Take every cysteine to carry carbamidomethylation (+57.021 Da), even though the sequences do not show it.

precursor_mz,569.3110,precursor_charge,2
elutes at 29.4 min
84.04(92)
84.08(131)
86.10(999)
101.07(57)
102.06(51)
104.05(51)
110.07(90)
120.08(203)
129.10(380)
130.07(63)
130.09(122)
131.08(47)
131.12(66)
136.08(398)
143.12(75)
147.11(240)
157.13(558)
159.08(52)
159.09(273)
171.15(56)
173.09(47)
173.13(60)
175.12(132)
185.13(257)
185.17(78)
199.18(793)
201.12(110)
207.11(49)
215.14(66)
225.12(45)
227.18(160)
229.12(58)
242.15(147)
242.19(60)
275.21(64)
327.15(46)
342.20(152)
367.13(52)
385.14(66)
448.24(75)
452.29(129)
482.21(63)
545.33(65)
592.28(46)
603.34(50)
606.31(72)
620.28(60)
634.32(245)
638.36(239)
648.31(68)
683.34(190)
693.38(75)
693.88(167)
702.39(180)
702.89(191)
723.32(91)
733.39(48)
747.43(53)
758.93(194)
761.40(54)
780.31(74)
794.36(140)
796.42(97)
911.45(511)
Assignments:
147.11  y1 +K
683.34  y6
796.42  y7 +I
911.45  y8 +D
227.18  b2 +LI
342.20  b3 +D
129.10  y1-H2O
130.09  y1-NH3
201.12  y2-NH3
199.18  a2
84.08  imm K-NH3
86.10  imm L/I
136.08  imm Y
Peptide call: LIDIYNSTAK
Match probability: 0.90
Modifications: none
Theoretical neutral mass: 1136.6077 Da
Share of listed intensity explained: 45%
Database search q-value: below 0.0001

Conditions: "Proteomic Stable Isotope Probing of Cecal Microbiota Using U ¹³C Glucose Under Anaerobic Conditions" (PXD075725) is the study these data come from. The sample: organism: mouse cecal microbiota; treatment: 100% U-13C glucose labelling; medium: deoxygenated M9 medium with 0.3 g/L sodium thioglycolate; setting: anaerobic incubation. Proteolysis was carried out with trypsin. Fragmentation by HCD; spectra measured on Orbitrap Fusion Lumos.